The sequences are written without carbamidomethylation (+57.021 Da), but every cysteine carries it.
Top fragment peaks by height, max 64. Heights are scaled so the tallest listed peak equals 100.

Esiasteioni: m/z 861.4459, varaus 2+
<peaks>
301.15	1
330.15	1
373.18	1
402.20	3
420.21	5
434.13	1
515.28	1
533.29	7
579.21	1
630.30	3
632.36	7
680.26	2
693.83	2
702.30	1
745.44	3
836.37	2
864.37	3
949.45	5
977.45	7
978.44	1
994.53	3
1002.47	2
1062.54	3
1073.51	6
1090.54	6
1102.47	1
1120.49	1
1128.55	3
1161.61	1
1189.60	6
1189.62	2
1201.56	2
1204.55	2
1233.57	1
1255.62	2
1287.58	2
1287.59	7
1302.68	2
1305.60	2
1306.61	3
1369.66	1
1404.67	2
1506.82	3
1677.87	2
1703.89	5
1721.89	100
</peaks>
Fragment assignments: y4 at 420.21, y5 at 533.29, y6 at 632.36, y7 at 745.44, b3 at 373.18, b7 at 864.37, b8 at 977.45, b9 at 1090.54, b10 at 1189.60, b11 at 1302.68, y3-H2O at 301.15, y4-H2O at 402.20, y5-H2O at 515.28, b9-NH3 at 1073.51, a7 at 836.37, a8 at 949.45, a9 at 1062.54, a10 at 1161.61, prec at 1721.89
Sequences that fit:
  TDRAPCYLIVLTDGK	fairly high
Formula: C75H124N20O24S; Theoretical neutral mass: 1720.8818 Da; Precursor error: -2.6 ppm; Intensity explained: 74%; From protein: Collagen alpha-5(VI) chain (Col6a5, A6H584); Position in protein: 572-586; Species: Mus musculus; Measured neutral mass: 1720.877 Da

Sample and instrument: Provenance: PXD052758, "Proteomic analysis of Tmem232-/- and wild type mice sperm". The analysed material came from Mus musculus. Proteolytic enzyme: trypsin. Spectra from timsTOF Pro. Peaks come from MaxQuant's processed lists, in which most multiply charged fragments are given as 1+.